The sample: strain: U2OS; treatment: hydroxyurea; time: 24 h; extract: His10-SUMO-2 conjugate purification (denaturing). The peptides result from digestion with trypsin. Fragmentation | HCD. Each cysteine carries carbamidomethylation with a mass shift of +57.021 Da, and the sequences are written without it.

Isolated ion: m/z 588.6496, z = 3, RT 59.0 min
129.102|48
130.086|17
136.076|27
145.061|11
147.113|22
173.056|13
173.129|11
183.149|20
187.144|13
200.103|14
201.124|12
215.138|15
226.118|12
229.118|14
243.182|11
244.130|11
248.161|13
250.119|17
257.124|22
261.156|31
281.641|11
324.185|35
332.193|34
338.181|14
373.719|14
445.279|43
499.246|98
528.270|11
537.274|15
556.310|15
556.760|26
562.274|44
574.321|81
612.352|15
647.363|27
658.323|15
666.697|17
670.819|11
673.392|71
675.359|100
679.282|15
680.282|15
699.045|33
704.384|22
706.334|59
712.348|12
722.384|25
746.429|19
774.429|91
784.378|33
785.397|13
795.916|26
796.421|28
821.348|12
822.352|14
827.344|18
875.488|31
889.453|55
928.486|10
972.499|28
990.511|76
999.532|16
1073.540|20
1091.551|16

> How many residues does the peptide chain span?
Length: 15 residues.

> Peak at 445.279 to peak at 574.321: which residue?
The residue matching the gap of 129.042 is glutamate (E), residue mass 129.043.

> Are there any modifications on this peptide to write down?
The answer is no.

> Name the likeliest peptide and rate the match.
NYRQLVDTTVELANK, probability 99%

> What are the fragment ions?
- 147.113: y1
- 261.156: y2
- 332.193: y3
- 445.279: y4
- 574.321: y5
- 673.392: y6
- 875.488: y8
- 562.274: b4
- 281.641: b4^2
- 675.359: b5
- 338.181: b5^2
- 774.429: b6
- 889.453: b7
- 990.511: b8
- 1091.551: b9
- 129.102: y1-H2O
- 130.086: y1-NH3
- 244.130: y2-NH3
- 556.310: y5-H2O
- 972.499: b8-H2O
- 1073.540: b9-H2O
- 537.274: b9-H2O^2
- 250.119: a2
- 647.363: a5
- 746.429: a6
- 173.129: TV-CO internal
- 201.124: TV internal
- 229.118: VE internal
- 136.076: immonium Y

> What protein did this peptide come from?
Splicing factor 3B subunit 1 (SF3B1, O75533), residues 829 to 843.